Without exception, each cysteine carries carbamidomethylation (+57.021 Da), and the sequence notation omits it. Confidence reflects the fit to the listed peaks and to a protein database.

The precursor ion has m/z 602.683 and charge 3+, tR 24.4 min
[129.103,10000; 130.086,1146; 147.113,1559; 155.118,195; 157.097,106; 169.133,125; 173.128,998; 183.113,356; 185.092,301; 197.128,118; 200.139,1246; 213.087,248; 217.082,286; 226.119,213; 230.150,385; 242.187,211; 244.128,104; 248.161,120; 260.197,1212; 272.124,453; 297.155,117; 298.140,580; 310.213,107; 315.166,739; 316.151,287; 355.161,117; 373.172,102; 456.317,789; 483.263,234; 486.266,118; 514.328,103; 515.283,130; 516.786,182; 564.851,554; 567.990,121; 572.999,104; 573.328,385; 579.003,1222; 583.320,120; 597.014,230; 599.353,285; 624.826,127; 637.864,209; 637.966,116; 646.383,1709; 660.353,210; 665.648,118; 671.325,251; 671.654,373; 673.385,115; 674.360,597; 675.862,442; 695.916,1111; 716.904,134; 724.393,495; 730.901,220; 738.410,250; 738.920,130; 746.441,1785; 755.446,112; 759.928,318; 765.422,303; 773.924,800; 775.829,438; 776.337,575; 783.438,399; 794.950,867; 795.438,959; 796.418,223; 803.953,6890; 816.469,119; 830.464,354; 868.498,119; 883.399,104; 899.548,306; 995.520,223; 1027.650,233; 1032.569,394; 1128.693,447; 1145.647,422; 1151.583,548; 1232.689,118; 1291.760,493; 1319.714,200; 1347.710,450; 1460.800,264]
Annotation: y(1) +K (147.11), y(2) +L (260.20), y(4) +PV (456.32), y(8) (899.55), y(9) +K (1027.65), y(9)^2 (514.33), y(10) +T (1128.69), y(10)^2 (564.85), y(11) +Y (1291.76), y(11)^2 (646.38), y(12)^2 +V (695.92), y(13)^2 +T (746.44), y(14)^2 +D (803.95), y(15)^3 +K (579.00), b(2) +AK (200.14), b(3) +D (315.17), b(5) +TV (515.28), b(12)^2 (675.86), b(13)^2 +P (724.39), b(14)^2 +V (773.92), b(15)^2 +L (830.46), y(1)-H2O (129.10), y(1)-NH3 (130.09), y(2)-H2O (242.19), y(11)-NH3^2 (637.86), y(14)-H2O^2 (794.95), y(14)-NH3^2 (795.44), b(2)-NH3 (183.11), b(3)-H2O (297.16), b(3)-NH3 (298.14), int(PV-CO) (169.13), int(PV) (197.13), int(DT) (217.08), int(TK) (230.15), int(KD) (244.13), int(PVL) (310.21), int(DTV) (316.15)
First choice: AKDTVYTKGRVMPVLK
Confidence: near certain
Modified residues: none | Elemental formula: C81H140N22O22S | Calculated mass: 1805.0233 Da | Taxon: Homo sapiens | Neutral mass: 1805.027 Da | Residues the ladder does not order: G9-M12

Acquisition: This sample is of Homo sapiens origin. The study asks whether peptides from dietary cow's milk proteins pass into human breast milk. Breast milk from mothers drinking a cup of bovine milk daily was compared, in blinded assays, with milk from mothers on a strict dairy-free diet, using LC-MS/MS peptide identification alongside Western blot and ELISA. Sample details: material: breast milk. Cleavage enzyme: trypsin. The fragments were produced by HCD.